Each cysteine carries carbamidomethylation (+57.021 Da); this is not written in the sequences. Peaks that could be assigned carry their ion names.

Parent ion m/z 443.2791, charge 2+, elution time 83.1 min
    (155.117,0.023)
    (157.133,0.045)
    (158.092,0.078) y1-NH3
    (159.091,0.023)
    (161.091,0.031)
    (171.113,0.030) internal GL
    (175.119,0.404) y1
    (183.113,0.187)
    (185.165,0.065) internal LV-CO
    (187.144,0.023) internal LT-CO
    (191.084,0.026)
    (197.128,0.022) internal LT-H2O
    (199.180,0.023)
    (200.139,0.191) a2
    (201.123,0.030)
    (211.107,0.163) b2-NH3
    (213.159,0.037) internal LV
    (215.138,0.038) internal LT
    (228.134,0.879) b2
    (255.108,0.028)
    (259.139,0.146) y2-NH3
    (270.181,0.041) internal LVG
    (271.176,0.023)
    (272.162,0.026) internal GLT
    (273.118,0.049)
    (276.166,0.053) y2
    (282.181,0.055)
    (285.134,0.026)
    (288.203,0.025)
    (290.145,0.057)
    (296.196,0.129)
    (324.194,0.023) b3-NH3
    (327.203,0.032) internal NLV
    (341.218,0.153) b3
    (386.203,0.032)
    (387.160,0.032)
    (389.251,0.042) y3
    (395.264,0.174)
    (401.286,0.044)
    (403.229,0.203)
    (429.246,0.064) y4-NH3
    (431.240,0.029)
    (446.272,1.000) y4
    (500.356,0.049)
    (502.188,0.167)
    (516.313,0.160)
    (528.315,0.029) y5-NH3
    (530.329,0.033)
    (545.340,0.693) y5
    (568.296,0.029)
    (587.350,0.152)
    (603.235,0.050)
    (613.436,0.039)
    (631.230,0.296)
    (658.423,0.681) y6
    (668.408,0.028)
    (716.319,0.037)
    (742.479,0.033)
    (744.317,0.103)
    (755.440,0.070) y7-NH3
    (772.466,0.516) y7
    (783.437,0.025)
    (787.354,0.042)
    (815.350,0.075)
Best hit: INLVGLTR
Match confidence: 99%
Modified residues: none
Intensity explained: 68%
Cleavages seen: 7 of 7
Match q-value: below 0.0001
Source protein: Dual-specificity RNA methyltransferase RlmN (rlmN, Q5LN66)
Location: 23-30
Taxon: Ruegeria pomeroyi
Observed mass: 884.544 Da
Residues whose order the peaks leave open: none
Looks chimeric with: DRDDELAILDR (3+), giving y2 290.145, b3 387.160, y3 403.229, b4 502.188, y4 516.313, y5 587.350, b5 631.230, b6 744.317, b7 815.350

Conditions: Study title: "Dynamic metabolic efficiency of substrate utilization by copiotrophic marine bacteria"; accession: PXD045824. The study's record names Alteromonas macleodii and Ruegeria pomeroyi DSS-3. Conditions of this sample: strain: DSS-3; material: cells; medium: acetate. Enzymatic digestion was performed using trypsin. Note that the instrument was Orbitrap Fusion.